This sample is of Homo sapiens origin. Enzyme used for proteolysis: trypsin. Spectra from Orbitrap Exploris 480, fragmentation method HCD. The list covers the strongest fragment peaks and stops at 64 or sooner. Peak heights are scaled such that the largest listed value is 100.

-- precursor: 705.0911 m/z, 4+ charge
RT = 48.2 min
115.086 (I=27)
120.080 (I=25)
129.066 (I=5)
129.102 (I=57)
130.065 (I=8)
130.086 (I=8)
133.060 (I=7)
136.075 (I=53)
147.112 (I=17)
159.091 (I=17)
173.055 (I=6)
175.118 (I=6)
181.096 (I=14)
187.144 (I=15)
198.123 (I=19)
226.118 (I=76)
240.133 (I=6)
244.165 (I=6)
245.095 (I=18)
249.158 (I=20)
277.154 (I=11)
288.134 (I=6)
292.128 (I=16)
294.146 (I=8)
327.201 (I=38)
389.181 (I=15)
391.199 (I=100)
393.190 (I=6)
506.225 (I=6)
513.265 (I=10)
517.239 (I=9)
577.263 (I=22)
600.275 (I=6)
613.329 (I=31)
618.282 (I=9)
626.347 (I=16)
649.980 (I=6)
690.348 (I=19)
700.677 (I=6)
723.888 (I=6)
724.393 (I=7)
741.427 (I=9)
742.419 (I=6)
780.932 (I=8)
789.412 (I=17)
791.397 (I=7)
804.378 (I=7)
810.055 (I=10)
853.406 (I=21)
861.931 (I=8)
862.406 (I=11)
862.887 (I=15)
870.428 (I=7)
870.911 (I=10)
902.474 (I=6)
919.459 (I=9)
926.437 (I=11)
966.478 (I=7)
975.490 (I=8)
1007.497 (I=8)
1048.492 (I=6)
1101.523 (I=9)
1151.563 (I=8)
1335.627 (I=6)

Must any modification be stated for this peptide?
The answer is yes: oxidation on M22.

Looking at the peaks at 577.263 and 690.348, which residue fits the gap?
Gap 113.085: leucine or isoleucine (L/I), residue mass 113.084.

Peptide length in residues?
The peptide is 23 residues long.

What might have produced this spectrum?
{"PQYQTWEEFSRAAEKLYLADPM[Oxidation]K": 0.99}

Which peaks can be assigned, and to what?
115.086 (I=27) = ?
120.080 (I=25) = immonium F
129.066 (I=5) = ?
129.102 (I=57) = y1-H2O
130.065 (I=8) = ?
130.086 (I=8) = y1-NH3
133.060 (I=7) = ?
136.075 (I=53) = immonium Y
147.112 (I=17) = y1
159.091 (I=17) = immonium W
173.055 (I=6) = ?
175.118 (I=6) = ?
181.096 (I=14) = ?
187.144 (I=15) = ?
198.123 (I=19) = a2
226.118 (I=76) = b2
240.133 (I=6) = ?
244.165 (I=6) = ?
245.095 (I=18) = int PM[Oxidation]
249.158 (I=20) = int LY-CO
277.154 (I=11) = int LY
288.134 (I=6) = int TW
292.128 (I=16) = int QY
294.146 (I=8) = y2
327.201 (I=38) = y3-CH4SO
389.181 (I=15) = b3
391.199 (I=100) = y3
393.190 (I=6) = ?
506.225 (I=6) = y4
513.265 (I=10) = y5-CH4SO
517.239 (I=9) = b4
577.263 (I=22) = y5
600.275 (I=6) = b5-H2O
613.329 (I=31) = ?
618.282 (I=9) = b5
626.347 (I=16) = y6-CH4SO
649.980 (I=6) = ?
690.348 (I=19) = y6
700.677 (I=6) = ?
723.888 (I=6) = ?
724.393 (I=7) = ?
741.427 (I=9) = ?
742.419 (I=6) = ?
780.932 (I=8) = ?
789.412 (I=17) = y7-CH4SO
791.397 (I=7) = ?
804.378 (I=7) = ?
810.055 (I=10) = ?
853.406 (I=21) = y7
861.931 (I=8) = ?
862.406 (I=11) = ?
862.887 (I=15) = ?
870.428 (I=7) = ?
870.911 (I=10) = ?
902.474 (I=6) = ?
919.459 (I=9) = ?
926.437 (I=11) = b15++
966.478 (I=7) = ?
975.490 (I=8) = ?
1007.497 (I=8) = y17++
1048.492 (I=6) = ?
1101.523 (I=9) = ?
1151.563 (I=8) = ?
1335.627 (I=6) = ?